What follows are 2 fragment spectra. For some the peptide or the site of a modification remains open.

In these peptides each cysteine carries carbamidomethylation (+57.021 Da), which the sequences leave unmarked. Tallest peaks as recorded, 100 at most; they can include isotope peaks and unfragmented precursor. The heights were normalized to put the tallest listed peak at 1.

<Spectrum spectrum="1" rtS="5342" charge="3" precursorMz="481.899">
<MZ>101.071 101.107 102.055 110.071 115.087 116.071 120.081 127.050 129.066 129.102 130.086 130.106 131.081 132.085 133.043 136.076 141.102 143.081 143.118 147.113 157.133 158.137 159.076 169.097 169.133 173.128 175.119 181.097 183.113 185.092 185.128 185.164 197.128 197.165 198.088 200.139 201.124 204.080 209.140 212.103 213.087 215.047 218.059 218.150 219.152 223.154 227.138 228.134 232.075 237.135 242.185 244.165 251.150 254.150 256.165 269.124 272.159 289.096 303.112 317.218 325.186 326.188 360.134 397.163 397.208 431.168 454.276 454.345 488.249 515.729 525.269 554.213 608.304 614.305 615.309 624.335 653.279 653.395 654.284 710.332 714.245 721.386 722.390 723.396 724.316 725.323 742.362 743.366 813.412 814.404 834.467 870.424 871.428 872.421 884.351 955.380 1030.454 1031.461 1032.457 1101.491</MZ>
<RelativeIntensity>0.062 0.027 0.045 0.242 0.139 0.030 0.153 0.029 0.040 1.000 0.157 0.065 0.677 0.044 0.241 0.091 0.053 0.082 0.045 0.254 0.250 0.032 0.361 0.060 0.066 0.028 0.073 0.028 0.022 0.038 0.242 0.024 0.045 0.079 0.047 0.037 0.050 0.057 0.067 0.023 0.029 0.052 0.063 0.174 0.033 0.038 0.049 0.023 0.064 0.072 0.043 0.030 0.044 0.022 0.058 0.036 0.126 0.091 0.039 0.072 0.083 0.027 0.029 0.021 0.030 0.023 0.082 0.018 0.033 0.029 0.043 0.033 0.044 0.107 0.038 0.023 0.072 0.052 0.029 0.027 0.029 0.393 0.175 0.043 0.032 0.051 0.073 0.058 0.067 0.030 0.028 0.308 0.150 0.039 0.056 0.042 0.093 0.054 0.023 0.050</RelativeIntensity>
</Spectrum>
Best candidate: SALAACGAQCHVAK, almost certain, 99%
Chemical formula: C58H98N20O19S2 | Bonds covered: 11 of 13 | Measured neutral mass: 1442.675 Da | Order taken from the database: S1-A2, G7-A8
Peak assignments: 101.071 is Imm-Q, 101.107 is Imm-K, 110.071 is Imm-H, 129.102 is y1-18, 130.086 is y1-17, 130.106 is y1-18 isotope, 131.081 is a2, 132.085 is a2 isotope, 133.043 is Imm-C(cam), 147.113 is y1, 159.076 is b2, 200.139 is y2-18, 201.124 is y2-17, 218.150 is y2, 219.152 is y2 isotope, 244.165 is a3, 254.150 is b3-18, 256.165 is int(ALA), 272.159 is b3, 289.096 is int(ACG), 303.112 is int(AAC), 317.218 is y3, 325.186 is b4-18, 326.188 is b4-18 isotope, 360.134 is int(AQC), 397.163 is int(CHV), 454.276 is y4, 515.729 is y9(2+), 614.305 is y5, 615.309 is y5 isotope, 742.362 is y6, 743.366 is y6 isotope, 870.424 is y8, 871.428 is y8 isotope, 1030.454 is y9, 1031.461 is y9 isotope, 1032.457 is y9 2nd isotope, 1101.491 is y10

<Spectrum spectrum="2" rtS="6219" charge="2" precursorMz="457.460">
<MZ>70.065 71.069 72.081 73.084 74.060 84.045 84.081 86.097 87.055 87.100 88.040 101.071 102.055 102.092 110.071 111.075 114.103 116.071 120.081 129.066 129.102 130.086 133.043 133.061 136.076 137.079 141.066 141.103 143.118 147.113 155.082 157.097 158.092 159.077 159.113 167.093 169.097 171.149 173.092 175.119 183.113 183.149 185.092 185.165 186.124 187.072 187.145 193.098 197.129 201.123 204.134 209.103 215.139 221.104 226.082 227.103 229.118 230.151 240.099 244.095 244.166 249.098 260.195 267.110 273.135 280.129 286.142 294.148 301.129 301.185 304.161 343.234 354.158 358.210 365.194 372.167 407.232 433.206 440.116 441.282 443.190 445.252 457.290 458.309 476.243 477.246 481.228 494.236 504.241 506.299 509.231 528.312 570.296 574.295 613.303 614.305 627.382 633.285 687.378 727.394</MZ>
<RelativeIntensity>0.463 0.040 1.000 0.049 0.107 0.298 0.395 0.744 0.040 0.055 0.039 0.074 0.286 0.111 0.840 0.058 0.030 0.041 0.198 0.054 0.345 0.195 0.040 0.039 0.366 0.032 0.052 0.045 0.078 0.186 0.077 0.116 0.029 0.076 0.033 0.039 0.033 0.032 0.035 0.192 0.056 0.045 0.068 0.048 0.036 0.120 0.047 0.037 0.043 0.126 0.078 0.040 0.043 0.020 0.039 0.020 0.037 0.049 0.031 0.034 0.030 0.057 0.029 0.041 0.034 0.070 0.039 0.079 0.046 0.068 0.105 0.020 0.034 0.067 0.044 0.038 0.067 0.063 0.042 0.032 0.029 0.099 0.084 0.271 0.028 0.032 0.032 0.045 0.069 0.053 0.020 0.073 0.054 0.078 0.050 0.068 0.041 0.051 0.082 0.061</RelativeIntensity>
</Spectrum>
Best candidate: unknown
Measured neutral mass: 912.905 Da

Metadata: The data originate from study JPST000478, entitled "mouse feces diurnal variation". Experimental condition: organism: Mus musculus; material: feces. Proteolysis: trypsin. For these measurements the instrument was Q Exactive.